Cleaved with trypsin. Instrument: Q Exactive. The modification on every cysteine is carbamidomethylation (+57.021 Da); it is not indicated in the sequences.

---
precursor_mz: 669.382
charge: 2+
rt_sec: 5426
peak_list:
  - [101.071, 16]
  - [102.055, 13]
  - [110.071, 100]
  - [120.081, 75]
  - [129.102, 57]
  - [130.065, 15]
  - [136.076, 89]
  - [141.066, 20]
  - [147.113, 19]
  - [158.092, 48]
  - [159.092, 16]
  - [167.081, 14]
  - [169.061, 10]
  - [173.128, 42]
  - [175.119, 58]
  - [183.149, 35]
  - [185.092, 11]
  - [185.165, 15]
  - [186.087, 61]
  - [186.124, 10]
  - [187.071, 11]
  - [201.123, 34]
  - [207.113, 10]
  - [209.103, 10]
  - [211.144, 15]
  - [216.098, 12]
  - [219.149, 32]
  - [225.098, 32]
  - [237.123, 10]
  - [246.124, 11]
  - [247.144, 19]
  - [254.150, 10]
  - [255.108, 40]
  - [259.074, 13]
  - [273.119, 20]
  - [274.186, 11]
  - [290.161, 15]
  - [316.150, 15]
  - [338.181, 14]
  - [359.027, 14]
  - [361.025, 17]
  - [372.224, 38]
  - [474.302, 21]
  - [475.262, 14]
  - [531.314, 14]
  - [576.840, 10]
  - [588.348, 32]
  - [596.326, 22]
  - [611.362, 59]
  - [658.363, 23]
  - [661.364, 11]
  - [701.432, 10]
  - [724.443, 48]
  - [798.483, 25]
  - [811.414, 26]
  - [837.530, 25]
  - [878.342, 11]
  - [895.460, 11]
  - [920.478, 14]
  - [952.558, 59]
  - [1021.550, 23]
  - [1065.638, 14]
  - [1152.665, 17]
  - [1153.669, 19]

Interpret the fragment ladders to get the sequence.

The uncharged mass of the precursor at m/z 669.382 (2+) is 1336.749 Da.

y-ion series, C-terminus onward, starting at 19.018 (water plus a proton):
y1 175.119: +156.101 = R
y2 274.186: +99.067 = V
y4 474.302: +200.116 = maybe L/I + S, or T + V; order not shown
y5 611.362: +137.060 = H
y6 724.443: +113.081 = L/I
y7 837.530: +113.087 = L/I
y8 952.558: +115.028 = D
y9 1065.638: +113.080 = L/I
y10 1152.665: +87.027 = S
From the last y ion to the whole peptide (MH+): 185.09 = maybe A + N, or G + Q; order not shown

From a start of one proton (1.007), the b ions read from the N-terminal end:
b2 186.087: +185.080 = maybe A + N, or G + Q; order not shown
b3 273.119: +87.032 = S

Putting the steps together: <185.080>SLDLLH<200.116>VR. This is not a full sequence. L is written for L/I.

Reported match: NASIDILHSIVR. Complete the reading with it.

185.080 Da is NA, whose residues add up to 185.080.
200.116 Da is SI, whose residues add up to 200.116.
The whole peptide comes to 1336.746 Da, against 1336.749 measured.

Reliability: 99%
Ions assigned: imm(H) 110.071; a2 158.092; b2-17 169.061; y1 175.119; b2 186.087; b3-18 255.108; b3 273.119; y2 274.186; internal SID 316.150; internal LHS 338.181; y4 474.302; y10^2+ 576.840; y5 611.362; y6 724.443; y7 837.530; y8 952.558; y9 1065.638; y10 1152.665; y10 isotope 1153.669